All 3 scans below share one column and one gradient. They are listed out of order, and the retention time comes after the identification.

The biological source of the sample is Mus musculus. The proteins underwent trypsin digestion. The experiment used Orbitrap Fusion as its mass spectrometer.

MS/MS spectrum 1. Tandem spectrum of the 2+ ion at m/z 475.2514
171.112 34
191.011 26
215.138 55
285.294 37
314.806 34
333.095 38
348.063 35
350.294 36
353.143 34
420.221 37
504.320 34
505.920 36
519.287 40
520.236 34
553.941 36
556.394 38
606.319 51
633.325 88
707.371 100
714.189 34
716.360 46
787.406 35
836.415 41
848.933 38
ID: LETSVSTGR (confident)
Peak labels: 420.221 = y4, 519.287 = y5, 606.319 = y6, 707.371 = y7, 836.415 = y8, 215.138 = a2
Recorded at 32.5 min

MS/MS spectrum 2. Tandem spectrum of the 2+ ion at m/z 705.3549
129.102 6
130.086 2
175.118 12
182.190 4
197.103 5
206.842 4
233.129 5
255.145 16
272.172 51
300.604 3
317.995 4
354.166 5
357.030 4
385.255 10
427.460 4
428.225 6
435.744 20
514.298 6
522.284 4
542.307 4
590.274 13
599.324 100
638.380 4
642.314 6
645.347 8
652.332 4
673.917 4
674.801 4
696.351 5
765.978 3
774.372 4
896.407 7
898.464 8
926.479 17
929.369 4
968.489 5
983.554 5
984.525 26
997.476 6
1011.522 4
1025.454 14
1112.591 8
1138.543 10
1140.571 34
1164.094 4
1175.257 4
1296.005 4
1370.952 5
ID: [Gln->pyro-Glu]-QELADRAEELPR (confident)
Peak labels: 175.118 = y1, 272.172 = y2, 385.255 = y3, 514.298 = y4, 435.744 = y7++, 354.166 = b3, 896.407 = b8, 1025.454 = b9, 1138.543 = b10, 255.145 = y2-NH3, 968.489 = y8-NH3, 696.351 = parent-H2O++
Recorded at 52.4 min

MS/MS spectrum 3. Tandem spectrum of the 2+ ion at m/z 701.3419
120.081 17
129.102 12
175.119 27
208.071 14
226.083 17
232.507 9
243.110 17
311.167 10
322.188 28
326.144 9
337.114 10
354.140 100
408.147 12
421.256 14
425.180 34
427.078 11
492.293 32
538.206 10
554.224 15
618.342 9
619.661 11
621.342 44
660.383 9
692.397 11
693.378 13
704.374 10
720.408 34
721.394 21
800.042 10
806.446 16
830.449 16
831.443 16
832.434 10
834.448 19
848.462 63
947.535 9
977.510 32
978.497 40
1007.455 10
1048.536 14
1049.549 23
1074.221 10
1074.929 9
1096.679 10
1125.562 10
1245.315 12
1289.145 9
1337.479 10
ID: [Gln->pyro-Glu]-QNQAEQVEAVFR (confident)
Peak labels: 175.119 = y1, 322.188 = y2, 421.256 = y3, 492.293 = y4, 621.342 = y5, 720.408 = y6, 848.462 = y7, 977.510 = y8, 1048.536 = y9, 226.083 = b2, 354.140 = b3, 425.180 = b4, 554.224 = b5, 830.449 = y7-H2O, 831.443 = y7-NH3, 208.071 = b2-H2O, 337.114 = b3-NH3, 408.147 = b4-NH3, 326.144 = a3, 243.110 = internal NQ, 120.081 = F immonium
Recorded at 67.2 min